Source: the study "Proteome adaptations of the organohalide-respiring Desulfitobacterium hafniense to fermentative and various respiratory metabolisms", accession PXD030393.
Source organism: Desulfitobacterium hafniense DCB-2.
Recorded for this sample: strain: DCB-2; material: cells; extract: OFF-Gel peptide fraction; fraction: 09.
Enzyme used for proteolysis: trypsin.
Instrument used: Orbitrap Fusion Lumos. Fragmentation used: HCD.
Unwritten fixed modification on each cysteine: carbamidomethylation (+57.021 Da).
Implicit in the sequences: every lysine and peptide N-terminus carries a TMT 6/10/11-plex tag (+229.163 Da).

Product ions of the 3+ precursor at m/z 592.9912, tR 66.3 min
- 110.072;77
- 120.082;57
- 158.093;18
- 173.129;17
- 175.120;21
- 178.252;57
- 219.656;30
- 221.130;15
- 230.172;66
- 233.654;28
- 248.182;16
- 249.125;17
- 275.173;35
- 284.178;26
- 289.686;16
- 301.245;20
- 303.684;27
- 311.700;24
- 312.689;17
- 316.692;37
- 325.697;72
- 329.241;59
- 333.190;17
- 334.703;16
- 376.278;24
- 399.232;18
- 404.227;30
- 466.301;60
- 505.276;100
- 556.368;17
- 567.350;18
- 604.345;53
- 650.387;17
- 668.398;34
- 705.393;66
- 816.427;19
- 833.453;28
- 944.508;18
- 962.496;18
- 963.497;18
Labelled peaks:
mz,ion
175.120,y1
333.190,y3
404.227,y4
505.276,y5
604.345,y6
705.393,y7
833.453,y8
962.496,y9
329.241,b1
466.301,b2
233.654,b2^2+
567.350,b3
284.178,b3^2+
668.398,b4
334.703,b4^2+
944.508,b6
158.093,y1-17
816.427,y8-17
275.173,b3-18^2+
650.387,b4-18
325.697,b4-18^2+
399.232,b5-18^2+
301.245,a1
221.130,TF-28 internal
249.125,TF internal
110.072,Imm-H
120.082,Imm-F
230.172,cleaved tag
963.497,y9 iso1
Ranking:
1. VHTTFQ[+0.9840]QTVTATGR, probability 99%
PTMs: deamidation on Q6; Monoisotopic mass: 1775.9369 Da; Explained intensity: 79%; Species: Desulfitobacterium hafniense; Observed mass: 1775.952 Da